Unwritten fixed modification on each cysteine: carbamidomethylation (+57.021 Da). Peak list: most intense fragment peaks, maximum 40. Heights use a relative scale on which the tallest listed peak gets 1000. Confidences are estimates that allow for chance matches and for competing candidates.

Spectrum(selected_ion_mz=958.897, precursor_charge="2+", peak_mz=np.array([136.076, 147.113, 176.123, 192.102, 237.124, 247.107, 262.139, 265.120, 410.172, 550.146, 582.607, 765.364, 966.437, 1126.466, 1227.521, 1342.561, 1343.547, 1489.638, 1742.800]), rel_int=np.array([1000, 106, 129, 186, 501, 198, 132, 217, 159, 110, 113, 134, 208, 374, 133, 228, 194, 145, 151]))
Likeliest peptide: YTYFDTCNSSTESVDK
Confidence: 0.99
Mods: only the fixed ones | Elemental formula: C81H117N19O33S | Monoisotopic mass: 1915.7782 Da | Explained intensity: 80% | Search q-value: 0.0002 | Species: Trichoplusia ni | Neutral mass: 1915.779 Da
Matched peaks: 136.076 = imm(Y), 147.113 = y1, 237.124 = a2, 247.107 = b2-H2O, 262.139 = y2, 265.120 = b2, 410.172 = b3-H2O, 765.364 = y7, 966.437 = y9, 1126.466 = y10, 1227.521 = y11, 1342.561 = y12, 1489.638 = y13

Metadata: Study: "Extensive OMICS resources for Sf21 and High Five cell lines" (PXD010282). Organisms in this study: Spodoptera frugiperda and Trichoplusia ni. Experimental condition: strain: High Five; material: cells; extract: tryptic peptides, high pH reversed-phase prefractionated; method: MaxQuant Andromeda peak list, HCD FTMS. Digest: trypsin. Fragment peaks have been charge-reduced to 1+ wherever their charge could be determined.